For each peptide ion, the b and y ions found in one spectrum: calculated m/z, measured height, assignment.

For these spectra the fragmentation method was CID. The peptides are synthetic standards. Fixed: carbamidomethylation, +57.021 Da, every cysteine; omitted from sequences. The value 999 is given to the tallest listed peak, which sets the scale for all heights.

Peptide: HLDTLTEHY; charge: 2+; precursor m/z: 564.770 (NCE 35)
<pre>
182.081:38 y1,
234.116:19 b4++,
251.150:497 b2,
275.119:1 y4++,
319.140:251 y2,
341.182:1 b6++,
366.177:101 b3,
382.185:7 y6++,
405.703:1 b7++,
439.698:1 y7++,
448.183:41 y3,
467.225:44 b4,
474.233:999 b8++,
496.240:7 y8++,
549.230:101 y4,
580.309:68 b5,
662.314:55 y5,
681.357:69 b6,
763.362:177 y6,
810.399:512 b7,
878.389:795 y7,
947.458:57 b8,
991.473:246 y8
</pre>

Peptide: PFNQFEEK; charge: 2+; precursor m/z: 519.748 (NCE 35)
<pre>
147.113:6 y1,
245.128:162 b2,
276.155:206 y2,
359.171:72 b3,
405.198:44 y3,
471.222:37 y7++,
487.230:90 b4,
552.266:119 y4,
634.298:47 b5,
680.325:87 y5,
763.341:245 b6,
794.368:999 y6,
892.384:69 b7,
941.436:315 y7
</pre>

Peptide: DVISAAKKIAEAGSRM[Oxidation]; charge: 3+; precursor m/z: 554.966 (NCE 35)
<pre>
166.053:8 y1,
205.097:1 y3++,
215.103:141 b2,
233.608:5 y4++,
269.126:5 y5++,
322.154:8 y2,
328.187:56 b3,
333.647:3 y6++,
343.198:13 b7++,
369.166:11 y7++,
407.245:10 b8++,
409.186:22 y3,
415.219:43 b4,
425.708:17 y8++,
463.787:40 b9++,
466.208:197 y4,
486.256:43 b5,
489.755:67 y9++,
499.306:48 b10++,
537.245:230 y5,
557.293:13 b6,
563.827:6 b11++,
589.322:113 y11++,
599.346:83 b12++,
624.840:279 y12++,
666.288:153 y6,
668.356:999 y13++,
671.372:18 b14++,
685.388:11 b7,
724.898:663 y14++,
737.325:161 y7,
749.423:79 b15++,
774.432:3 y15++,
813.483:46 b8,
850.409:57 y8,
926.567:18 b9,
978.504:26 y9,
997.604:7 b10,
1106.599:1 y10,
1126.647:1 b11,
1177.636:1 y11,
1248.673:1 y12,
1341.737:1 b14
</pre>

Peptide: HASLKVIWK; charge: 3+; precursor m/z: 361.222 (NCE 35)
<pre>
147.113:118 y1,
167.100:5 y2++,
205.113:28 b4++,
209.103:275 b2,
223.642:22 y3++,
269.161:88 b5++,
273.176:521 y4++,
296.135:166 b3,
318.695:576 b6++,
333.192:527 y2,
337.223:138 y5++,
375.237:121 b7++,
409.219:450 b4,
437.281:145 y7++,
446.276:999 y3,
468.277:266 b8++,
472.800:223 y8++,
537.314:418 b5,
545.345:784 y4,
636.383:39 b6,
673.440:19 y5,
749.467:34 b7,
786.524:5 y6
</pre>

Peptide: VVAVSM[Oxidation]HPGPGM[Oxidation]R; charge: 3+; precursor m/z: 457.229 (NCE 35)
<pre>
175.119:1 y1,
199.144:82 b2,
238.618:1 y4++,
270.181:19 b3,
315.655:12 y6++,
322.154:1 y2,
369.250:14 b4,
370.692:4 b7++,
379.176:1 y3,
384.185:2 y7++,
419.218:1 b8++,
447.729:7 b9++,
457.702:1 y8++,
476.229:1 y4,
501.218:54 y9++,
524.766:1 b11++,
533.250:1 y5,
550.752:89 y10++,
586.271:999 y11++,
630.303:9 y6,
635.805:34 y12++,
740.376:3 b7,
767.362:1 y7,
914.397:1 y8
</pre>

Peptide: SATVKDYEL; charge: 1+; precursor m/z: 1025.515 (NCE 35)
<pre>
359.193:55 b4,
424.208:7 y3,
487.287:73 b5,
539.235:3 y4,
602.314:325 b6,
667.330:431 y5,
765.378:674 b7,
766.398:213 y6,
867.446:194 y7,
894.420:999 b8,
938.483:3 y8
</pre>

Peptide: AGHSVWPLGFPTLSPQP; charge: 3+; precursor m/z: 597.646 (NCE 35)
<pre>
177.082:2 b4++,
244.129:6 y2,
266.125:2 b3,
319.656:4 b6++,
341.182:2 y3,
353.157:9 b4,
368.182:148 b7++,
424.724:362 b8++,
428.214:10 y4,
452.225:11 b5,
453.235:125 b9++,
526.769:999 b10++,
541.298:29 y5,
575.296:58 b11++,
625.819:29 b12++,
638.305:74 b6,
642.346:10 y6,
682.362:5 b13++,
725.878:12 b14++,
735.357:8 b7,
739.398:355 y7,
848.441:82 b8,
860.446:1 y16++,
886.467:46 y8,
905.463:75 b9,
943.488:184 y9,
1052.531:95 b10,
1056.572:15 y10,
1149.584:1 b11,
1153.625:3 y11,
1250.632:1 b12,
1450.748:1 b14
</pre>